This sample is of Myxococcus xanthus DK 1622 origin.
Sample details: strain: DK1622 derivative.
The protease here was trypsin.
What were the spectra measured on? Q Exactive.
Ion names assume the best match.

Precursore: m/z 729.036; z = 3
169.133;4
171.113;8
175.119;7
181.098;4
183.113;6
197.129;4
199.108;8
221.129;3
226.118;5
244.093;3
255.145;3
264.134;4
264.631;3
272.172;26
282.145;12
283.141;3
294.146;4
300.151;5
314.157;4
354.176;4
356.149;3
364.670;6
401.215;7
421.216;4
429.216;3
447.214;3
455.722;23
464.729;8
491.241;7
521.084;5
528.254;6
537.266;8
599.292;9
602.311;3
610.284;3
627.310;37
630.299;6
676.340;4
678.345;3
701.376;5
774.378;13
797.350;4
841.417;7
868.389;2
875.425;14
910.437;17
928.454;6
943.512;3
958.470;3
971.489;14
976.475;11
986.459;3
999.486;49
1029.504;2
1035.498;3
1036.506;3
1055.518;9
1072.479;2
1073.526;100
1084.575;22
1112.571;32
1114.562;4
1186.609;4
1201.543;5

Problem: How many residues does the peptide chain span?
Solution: 19 residues.

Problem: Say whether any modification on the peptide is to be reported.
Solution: No.

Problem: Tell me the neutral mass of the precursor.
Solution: Neutral mass = 3 × (m/z − 1.00728) = 2184.086 Da.

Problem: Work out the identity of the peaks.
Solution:
1073.526 y9
999.486 b9
627.310 y5
1112.571 b10
272.172 y2
455.722 b8-H2O++
1084.575 a10
910.437 b8-H2O
971.489 a9
875.425 y7
774.378 y6
976.475 y8
1055.518 y9-H2O
599.292 b5
171.113 internal PT-CO
464.729 b8++
537.266 y9++
199.108 internal PT
401.215 y3
175.119 y1
491.241 b9-H2O++
841.417 b7
528.254 b4
928.454 b8
364.670 b6++
300.151 b5++
314.157 y5++
181.098 internal PT-H2O
421.216 b7++
1186.609 y10
255.145 y2-NH3
610.284 y5-NH3
264.631 b4++
958.470 y8-H2O
244.093 internal NE
429.216 y7-H2O++

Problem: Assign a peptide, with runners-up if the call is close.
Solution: RQNEAELSALPTTFPEEPR
Confidence: firm

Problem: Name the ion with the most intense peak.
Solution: m/z 1073.526 is identified as y9, representing the last 9 residues (PTTFPEEPR), charge 1+.

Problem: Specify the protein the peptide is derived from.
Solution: Lipoprotein (MXAN_5296, Q1D1M6), residues 128 to 146.